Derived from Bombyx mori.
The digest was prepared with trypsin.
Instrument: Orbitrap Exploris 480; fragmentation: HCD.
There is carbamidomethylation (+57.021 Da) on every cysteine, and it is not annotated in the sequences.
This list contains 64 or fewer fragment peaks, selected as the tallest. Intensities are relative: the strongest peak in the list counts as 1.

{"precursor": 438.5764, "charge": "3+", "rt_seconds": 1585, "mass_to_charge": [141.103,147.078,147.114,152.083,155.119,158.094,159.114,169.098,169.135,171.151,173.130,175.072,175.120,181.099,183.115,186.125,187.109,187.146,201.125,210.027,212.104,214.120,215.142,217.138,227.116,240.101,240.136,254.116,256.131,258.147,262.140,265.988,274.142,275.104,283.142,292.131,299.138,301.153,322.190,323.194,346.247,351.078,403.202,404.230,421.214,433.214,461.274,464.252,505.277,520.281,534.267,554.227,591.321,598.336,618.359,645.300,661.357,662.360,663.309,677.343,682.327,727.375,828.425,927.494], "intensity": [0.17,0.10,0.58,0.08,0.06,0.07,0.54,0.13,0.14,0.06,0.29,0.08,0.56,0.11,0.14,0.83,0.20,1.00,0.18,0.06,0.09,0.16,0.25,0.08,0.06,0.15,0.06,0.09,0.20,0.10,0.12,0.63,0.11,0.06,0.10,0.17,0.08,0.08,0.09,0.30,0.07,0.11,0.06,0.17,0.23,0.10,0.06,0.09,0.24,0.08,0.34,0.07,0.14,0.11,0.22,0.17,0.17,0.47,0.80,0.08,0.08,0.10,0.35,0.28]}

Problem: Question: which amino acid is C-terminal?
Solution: That is lysine (K).

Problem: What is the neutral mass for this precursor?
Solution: First m/z − 1.00728, then × 3: 1312.707 Da.

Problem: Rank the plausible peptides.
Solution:
  LSSVVTEHDAKK (prob. 99%)

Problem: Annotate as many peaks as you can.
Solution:
147.114,y1
346.247,y3
461.274,y4
598.336,y5
727.375,y6
828.425,y7
927.494,y8
464.252,y8^2
201.125,b2
505.277,y9-NH3^2
183.115,b2-H2O
173.130,a2